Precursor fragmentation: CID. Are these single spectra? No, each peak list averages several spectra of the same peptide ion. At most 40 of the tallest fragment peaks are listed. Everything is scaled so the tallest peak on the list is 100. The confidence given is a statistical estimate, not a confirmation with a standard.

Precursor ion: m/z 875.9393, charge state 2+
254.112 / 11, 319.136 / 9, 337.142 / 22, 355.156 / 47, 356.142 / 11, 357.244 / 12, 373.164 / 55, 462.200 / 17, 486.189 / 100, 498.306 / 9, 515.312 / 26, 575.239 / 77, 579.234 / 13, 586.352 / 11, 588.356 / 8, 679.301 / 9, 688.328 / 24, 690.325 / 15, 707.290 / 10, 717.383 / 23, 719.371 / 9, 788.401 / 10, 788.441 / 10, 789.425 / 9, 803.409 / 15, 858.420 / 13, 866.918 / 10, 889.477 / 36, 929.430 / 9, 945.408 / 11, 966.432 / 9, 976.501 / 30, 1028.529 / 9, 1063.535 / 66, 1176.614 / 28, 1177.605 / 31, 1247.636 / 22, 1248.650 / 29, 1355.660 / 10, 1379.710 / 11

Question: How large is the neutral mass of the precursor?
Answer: From (m/z − 1.00728) × 2 we get 1749.864 Da.

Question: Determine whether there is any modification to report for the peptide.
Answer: Yes, it carries acetylation on the N-terminus.

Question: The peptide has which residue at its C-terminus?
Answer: Residue: lysine (K).

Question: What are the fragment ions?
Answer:
254.112,b3-H2O
355.156,b4-H2O
357.244,y3
373.164,b4
486.189,b5-H2O
515.312,y5
575.239,b6
586.352,y6
688.328,b7
717.383,y7
788.441,y8
866.918,parent-H2O²⁺
889.477,y9
945.408,b10-H2O
976.501,y10
1063.535,y11
1176.614,y12
1177.605,y12 iso1
1247.636,y13
1248.650,y13 iso1

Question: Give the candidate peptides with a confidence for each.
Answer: [+42.0106]-AASTMAISSTAMAGTPIK
Probability: 0.99

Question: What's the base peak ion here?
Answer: The ion at m/z 486.189 is b5-H2O, corresponding to the first 5 residues (AASTM), charge 1+ after loss of water.

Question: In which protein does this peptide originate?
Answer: Chlorophyll a-b binding protein 1, chloroplastic (CAB1, P12329), residues 2 to 19.